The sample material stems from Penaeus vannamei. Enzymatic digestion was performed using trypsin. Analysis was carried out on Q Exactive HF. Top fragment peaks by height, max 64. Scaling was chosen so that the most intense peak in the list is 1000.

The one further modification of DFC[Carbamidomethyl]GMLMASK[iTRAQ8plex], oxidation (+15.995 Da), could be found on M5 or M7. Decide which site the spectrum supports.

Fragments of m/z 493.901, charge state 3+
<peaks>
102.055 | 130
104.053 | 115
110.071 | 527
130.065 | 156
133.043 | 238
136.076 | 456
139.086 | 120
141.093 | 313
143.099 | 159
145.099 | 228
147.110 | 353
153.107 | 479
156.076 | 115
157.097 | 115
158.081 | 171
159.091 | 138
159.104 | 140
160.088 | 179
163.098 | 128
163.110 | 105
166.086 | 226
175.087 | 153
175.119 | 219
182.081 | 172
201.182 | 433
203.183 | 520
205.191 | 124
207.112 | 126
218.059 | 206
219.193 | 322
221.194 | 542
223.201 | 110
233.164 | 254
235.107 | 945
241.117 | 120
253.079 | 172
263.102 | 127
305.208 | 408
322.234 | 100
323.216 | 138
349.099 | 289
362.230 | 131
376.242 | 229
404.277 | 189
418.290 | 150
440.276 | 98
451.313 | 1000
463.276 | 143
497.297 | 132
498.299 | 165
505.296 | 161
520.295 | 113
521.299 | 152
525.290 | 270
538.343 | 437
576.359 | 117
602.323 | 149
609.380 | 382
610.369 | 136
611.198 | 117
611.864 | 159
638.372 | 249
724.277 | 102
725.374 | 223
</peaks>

Placement on M7 fits b5 at 611.198 and b6 at 724.277; placement on M5 does not. M7 is the site: DFC[Carbamidomethyl]GMLM[Oxidation]ASK[iTRAQ8plex].

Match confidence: probable, 95%
Peak labels:
Imm-M: 104.05
Imm-C(cam): 133.04
a2: 235.11
b2: 263.10
internal C[Carbamidomethyl]GM: 349.10
y1: 451.31
y2: 538.34
y3: 609.38
b5: 611.20
b6: 724.28